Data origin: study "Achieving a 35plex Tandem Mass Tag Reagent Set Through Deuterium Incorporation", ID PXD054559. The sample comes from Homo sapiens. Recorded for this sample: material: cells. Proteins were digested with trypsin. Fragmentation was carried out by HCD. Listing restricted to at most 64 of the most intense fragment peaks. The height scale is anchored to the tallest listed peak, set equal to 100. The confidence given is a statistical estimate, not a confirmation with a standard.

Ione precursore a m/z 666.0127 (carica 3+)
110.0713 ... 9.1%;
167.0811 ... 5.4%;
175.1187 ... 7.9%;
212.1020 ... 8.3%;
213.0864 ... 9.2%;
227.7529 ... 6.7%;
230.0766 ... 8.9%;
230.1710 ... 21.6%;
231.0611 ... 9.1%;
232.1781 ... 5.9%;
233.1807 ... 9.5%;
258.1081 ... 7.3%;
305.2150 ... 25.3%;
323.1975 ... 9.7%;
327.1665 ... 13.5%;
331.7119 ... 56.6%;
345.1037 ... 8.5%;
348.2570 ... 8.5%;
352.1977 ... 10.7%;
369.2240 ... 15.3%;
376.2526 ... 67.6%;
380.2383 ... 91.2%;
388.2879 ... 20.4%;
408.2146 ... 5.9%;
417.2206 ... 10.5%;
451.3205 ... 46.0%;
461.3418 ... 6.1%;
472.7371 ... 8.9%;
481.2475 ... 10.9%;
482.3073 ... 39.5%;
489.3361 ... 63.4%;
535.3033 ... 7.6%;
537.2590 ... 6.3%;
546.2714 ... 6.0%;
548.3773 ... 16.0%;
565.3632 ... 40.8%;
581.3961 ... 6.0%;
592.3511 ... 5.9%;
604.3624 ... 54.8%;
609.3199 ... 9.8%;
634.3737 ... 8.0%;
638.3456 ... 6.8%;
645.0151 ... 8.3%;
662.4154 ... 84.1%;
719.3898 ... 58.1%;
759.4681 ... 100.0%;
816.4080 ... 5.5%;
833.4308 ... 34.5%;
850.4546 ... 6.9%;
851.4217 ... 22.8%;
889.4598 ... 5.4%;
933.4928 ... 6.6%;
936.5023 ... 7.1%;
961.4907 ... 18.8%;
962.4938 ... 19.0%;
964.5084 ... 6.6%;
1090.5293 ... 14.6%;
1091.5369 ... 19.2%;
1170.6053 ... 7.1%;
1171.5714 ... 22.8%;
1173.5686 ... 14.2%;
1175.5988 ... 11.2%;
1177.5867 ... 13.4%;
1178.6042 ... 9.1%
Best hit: (tmtpro)-AIDDNQEM(ox)PPNK(tmtpro)
Confidence in the match: firm
Other contenders: nothing close
Modified residues: a TMTpro tag on the N-terminus, oxidation on M8 and a TMTpro tag on K12; Molecular formula: C72[13C]14H140N18[15N]4O29S; Calculated monoisotopic mass: 1995.0228 Da; Share of listed intensity explained: 69%; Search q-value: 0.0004
Annotated peaks: 451.3205: y1, 565.3632: y2, 662.4154: y3, 331.7119: y3++, 759.4681: y4, 380.2383: y4++, 376.2526: b1, 489.3361: b2, 604.3624: b3, 719.3898: b4, 833.4308: b5, 961.4907: b6, 1090.5293: b7, 323.1975: y3-NH3++, 816.4080: b5-NH3, 1173.5686: b8-CH4SO, 348.2570: a1, 461.3418: a2, 933.4928: a6, 212.1020: int PN, 230.0766: int DN, 231.0611: int DD, 258.1081: int QE, 345.1037: int DDN, 305.2150: whole tag, 962.4938: b6 isotope, 1091.5369: b7 isotope